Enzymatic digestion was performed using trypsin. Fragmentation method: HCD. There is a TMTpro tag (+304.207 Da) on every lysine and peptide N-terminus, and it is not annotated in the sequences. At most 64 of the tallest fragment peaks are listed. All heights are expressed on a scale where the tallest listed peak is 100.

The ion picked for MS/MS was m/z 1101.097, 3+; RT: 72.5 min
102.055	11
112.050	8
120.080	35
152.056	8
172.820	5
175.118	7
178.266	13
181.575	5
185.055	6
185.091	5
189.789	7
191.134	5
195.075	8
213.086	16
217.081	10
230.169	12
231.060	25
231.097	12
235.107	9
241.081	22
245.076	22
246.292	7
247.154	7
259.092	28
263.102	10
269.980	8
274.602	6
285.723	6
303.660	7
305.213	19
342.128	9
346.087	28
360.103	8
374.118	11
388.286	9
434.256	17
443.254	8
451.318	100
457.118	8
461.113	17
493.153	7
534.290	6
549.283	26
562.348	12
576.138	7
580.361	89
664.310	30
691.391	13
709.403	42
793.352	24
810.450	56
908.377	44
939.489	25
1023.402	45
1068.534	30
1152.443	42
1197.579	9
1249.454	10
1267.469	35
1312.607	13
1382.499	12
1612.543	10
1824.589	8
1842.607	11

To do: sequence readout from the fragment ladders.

Precursor m/z = 1101.097, charge = 3+, neutral mass = 3300.269 Da.

y series, read from the C-terminus, beginning at water plus a proton (19.018):
y1 451.318: +432.300 = K(+304.21)
y2 580.361: +129.043 = E
y3 709.403: +129.042 = E
y4 810.450: +101.047 = T
y5 939.489: +129.039 = E
y6 1068.534: +129.045 = E
y7 1197.579: +129.045 = E
y8 1312.607: +115.028 = D
Gap from the last y ion to MH+: 1988.67 = an unread stretch

Reading from the N-terminal end, the b series starts at a proton (1.007):
b1 434.256: +433.249 = E with the terminal +304.21
b2 549.283: +115.027 = D
b3 664.310: +115.027 = D
b4 793.352: +129.042 = E
b5 908.377: +115.025 = D
b6 1023.402: +115.025 = D
b7 1152.443: +129.041 = E
b8 1267.469: +115.026 = D
b9 1382.499: +115.030 = D
b11 1612.543: +230.044 = tentatively D + D
b13 1842.607: +230.064 = tentatively D + D

The complement of y 1312.607 lies 147.07 from b 1842.607: F

Together the steps give EDDEDDEDD[230.044 Da][230.064 Da]FDEEETEEK, with each open stretch written as its mass.

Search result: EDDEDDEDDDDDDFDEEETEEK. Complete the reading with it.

230.044 Da is DD, whose residues add up to 230.054.
230.064 Da is DD, whose residues add up to 230.054.
Total: 3300.273 Da calculated, 3300.269 Da from the precursor.

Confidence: almost certain
Fragment ions: y1+ = 451.318, y2+ = 580.361, y3+ = 709.403, y4+ = 810.450, y5+ = 939.489, y6+ = 1068.534, y7+ = 1197.579, y8+ = 1312.607, b1+ = 434.256, b2+ = 549.283, b3+ = 664.310, b4+ = 793.352, b5+ = 908.377, b6+ = 1023.402, b7+ = 1152.443, b8+ = 1267.469, b9+ = 1382.499, b11+ = 1612.543, b13+ = 1842.607, y2-H2O+ = 562.348, y3-H2O+ = 691.391, b8-H2O+ = 1249.454, b13-H2O+ = 1824.589, int ET-H2O = 213.086, int DE-CO = 217.081, int DD = 231.060, int ET = 231.097, int DF-CO = 235.107, int EE-H2O = 241.081, int DE = 245.076, int EE = 259.092, int DF = 263.102, int DDD = 346.087, int DDE = 360.103, int DEE = 374.118, int DDDD = 461.113, int DDDF = 493.153, E immonium = 102.055, F immonium = 120.080, tag ion = 305.213